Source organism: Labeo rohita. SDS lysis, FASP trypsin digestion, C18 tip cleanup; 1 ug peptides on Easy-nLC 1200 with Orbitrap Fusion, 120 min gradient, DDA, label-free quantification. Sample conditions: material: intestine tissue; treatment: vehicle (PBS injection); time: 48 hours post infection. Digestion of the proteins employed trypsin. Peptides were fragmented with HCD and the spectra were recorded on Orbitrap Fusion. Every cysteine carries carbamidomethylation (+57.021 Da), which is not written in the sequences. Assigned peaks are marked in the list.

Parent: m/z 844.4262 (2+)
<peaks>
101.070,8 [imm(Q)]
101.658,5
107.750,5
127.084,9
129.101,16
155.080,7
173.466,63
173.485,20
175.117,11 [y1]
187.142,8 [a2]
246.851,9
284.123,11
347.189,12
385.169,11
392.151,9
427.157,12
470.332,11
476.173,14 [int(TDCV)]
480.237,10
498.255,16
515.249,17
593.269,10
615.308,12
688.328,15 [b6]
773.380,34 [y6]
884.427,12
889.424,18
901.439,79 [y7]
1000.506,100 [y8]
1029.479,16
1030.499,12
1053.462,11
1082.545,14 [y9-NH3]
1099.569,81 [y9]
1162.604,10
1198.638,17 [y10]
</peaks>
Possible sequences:
1. LTDCVVVQNDQLQR | 90%
Monoisotopic mass: 1686.8359 Da; Precursor error: +1.1 ppm; Bonds covered: 6 of 13; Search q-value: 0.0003; Species: Labeo rohita; Observed mass: 1686.838 Da; Order taken from the database: L1-C4, N9-Q13